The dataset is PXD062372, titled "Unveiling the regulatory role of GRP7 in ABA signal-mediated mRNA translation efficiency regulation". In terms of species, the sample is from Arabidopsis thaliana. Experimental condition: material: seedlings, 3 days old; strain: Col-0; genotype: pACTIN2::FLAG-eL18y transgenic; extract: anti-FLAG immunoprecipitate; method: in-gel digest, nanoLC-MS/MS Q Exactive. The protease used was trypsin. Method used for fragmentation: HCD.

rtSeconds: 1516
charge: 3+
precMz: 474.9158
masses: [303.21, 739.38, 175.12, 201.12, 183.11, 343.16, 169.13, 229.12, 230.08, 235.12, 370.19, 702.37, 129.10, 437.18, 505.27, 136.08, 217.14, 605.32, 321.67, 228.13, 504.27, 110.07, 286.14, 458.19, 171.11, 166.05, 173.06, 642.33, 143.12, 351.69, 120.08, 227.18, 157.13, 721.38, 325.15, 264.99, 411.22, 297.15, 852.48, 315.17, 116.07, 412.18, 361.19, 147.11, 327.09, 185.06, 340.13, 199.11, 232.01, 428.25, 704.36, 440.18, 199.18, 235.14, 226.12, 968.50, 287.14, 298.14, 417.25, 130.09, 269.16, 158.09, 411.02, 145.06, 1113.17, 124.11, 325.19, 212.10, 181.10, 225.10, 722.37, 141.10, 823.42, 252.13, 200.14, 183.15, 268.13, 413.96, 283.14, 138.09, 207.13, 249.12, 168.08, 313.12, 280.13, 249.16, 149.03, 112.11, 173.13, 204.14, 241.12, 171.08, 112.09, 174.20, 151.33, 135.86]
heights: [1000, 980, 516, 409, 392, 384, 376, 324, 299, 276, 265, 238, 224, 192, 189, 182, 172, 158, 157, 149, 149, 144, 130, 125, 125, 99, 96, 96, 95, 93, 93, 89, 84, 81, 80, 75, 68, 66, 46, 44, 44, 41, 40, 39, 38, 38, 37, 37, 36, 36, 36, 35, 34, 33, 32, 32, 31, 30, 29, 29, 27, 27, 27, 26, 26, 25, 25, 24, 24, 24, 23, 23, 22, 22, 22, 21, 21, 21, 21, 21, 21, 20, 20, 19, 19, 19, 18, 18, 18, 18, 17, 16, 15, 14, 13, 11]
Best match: LDGGLDIPHSDKR [0.99]
Mods: none | Formula: C60H99N19O21 | Matched intensity: 62% | Backbone bonds with an ion: 9 of 12 | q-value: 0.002
Peak annotations: 110.07 -> immonium H, 112.09 -> immonium R-NH3, 143.12 -> internal GL-CO, 145.06 -> internal DG-CO, 158.09 -> y1-NH3, 171.11 -> internal GL, 173.06 -> internal DG, 175.12 -> y1, 201.12 -> a2, 207.13 -> internal PH-CO, 225.10 -> internal HS, 228.13 -> internal GGL, 229.12 -> b2, 230.08 -> internal DGG, 235.12 -> internal PH, 268.13 -> b3-H2O, 286.14 -> b3, 303.21 -> y2, 315.17 -> a4, 321.67 -> y5^2, 325.15 -> b4-H2O, 340.13 -> internal HSD, 343.16 -> b4, 361.19 -> y6-H2O^2, 370.19 -> y6^2, 437.18 -> internal PHSD, 505.27 -> y4, 642.33 -> y5, 721.38 -> y6-H2O, 739.38 -> y6, 852.48 -> y7